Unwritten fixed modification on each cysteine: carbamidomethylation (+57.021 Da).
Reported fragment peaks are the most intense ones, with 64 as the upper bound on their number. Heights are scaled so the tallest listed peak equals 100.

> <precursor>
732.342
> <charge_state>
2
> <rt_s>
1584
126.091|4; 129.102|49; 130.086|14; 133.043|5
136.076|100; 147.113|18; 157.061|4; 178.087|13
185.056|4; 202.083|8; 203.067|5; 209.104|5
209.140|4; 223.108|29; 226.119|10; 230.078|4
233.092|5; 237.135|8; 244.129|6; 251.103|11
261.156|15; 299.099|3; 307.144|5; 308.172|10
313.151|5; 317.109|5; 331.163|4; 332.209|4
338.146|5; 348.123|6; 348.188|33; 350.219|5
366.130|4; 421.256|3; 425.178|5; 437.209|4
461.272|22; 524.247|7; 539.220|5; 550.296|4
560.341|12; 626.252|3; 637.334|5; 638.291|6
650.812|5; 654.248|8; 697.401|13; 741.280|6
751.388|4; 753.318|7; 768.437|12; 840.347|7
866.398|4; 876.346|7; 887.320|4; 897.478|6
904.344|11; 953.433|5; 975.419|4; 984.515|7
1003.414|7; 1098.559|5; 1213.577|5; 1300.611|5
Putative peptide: YSDNSEAHVISNK (prob. 99%)
Molecular formula: C61H94N18O24
Monoisotopic mass: 1462.6688 Da
Intensity explained: 80%
Cleavages seen: 12 of 12
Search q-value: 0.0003
Protein: DUF4139 domain-containing protein (TDE_1089, Q73NR3)
Protein's organism: Treponema denticola
Fragment matches:
- 129.102: y1-H2O
- 130.086: y1-NH3
- 136.076: Y immonium
- 147.113: y1
- 185.056: int SD-H2O
- 202.083: int NS
- 203.067: int SD
- 209.104: int AH
- 209.140: int HV-CO
- 223.108: a2
- 230.078: int DN
- 233.092: b2-H2O
- 237.135: int HV
- 244.129: y2-NH3
- 251.103: b2
- 261.156: y2
- 299.099: int SDN-H2O
- 308.172: int AHV
- 317.109: int SDN
- 331.163: y3-NH3
- 338.146: int EAH
- 348.123: b3-H2O
- 348.188: y3
- 350.219: int HVI
- 366.130: b3
- 421.256: int AHVI
- 425.178: int SEAH
- 461.272: y4
- 560.341: y5
- 650.812: y12(2+)
- 697.401: y6
- 768.437: y7
- 876.346: a8
- 887.320: b8-NH3
- 897.478: y8
- 904.344: b8
- 975.419: a9
- 984.515: y9
- 1003.414: b9
- 1098.559: y10
- 1213.577: y11
- 1300.611: y12

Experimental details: The sample derives from Treponema denticola ATCC 35405. Conditions of this sample: strain: ATCC 35405. Proteins were proteolysed with trypsin. How were the spectra acquired? On Q Exactive, using HCD.